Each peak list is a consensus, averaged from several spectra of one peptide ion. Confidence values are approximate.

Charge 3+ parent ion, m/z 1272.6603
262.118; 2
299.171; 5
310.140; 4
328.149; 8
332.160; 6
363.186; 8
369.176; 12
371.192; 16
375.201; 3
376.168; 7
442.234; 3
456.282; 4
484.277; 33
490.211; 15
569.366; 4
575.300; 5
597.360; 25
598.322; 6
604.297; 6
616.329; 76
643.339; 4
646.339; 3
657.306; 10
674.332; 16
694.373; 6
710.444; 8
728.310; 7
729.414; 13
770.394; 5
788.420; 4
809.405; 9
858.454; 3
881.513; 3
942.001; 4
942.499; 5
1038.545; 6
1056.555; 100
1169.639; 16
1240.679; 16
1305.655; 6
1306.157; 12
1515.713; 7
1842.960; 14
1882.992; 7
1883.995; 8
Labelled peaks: 363.186 y3 +DTK, 616.329 y6 +PGV, 729.414 y7 +L, 858.454 y8 +E, 1056.555 y10 +PT, 1169.639 y11 +I, 1240.679 y12 +A, 1842.960 y17, 484.277 b5, 597.360 b6 +I, 710.444 b7 +L, 881.513 b9 +NG, 598.322 y6-H2O, 1038.545 y10-H2O, 456.282 a5, 569.366 a6, 262.118 internal FN, 299.171 internal NLA, 310.140 internal PTE-H2O, 328.149 internal PTE, 369.176 internal PGVD, 375.201 internal FNL, 376.168 internal PMF, 490.211 internal PMFN, 674.332 internal PMFNLA
Suggested sequence: AIIDAILNGSLDN(+0.98)AETFTLPMFNLAIPTELPGVDTK (uncertain, 50%); AIIDAILN(+0.98)GSLDNAETFTLPMFNLAIPTELPGVDTK (outside chance, 35%)
Protein: Phosphoenolpyruvate carboxykinase (ATP) (pckA, P22259) | Position in protein: 457-492

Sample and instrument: The sample is from Escherichia coli. Fragmentation = HCD.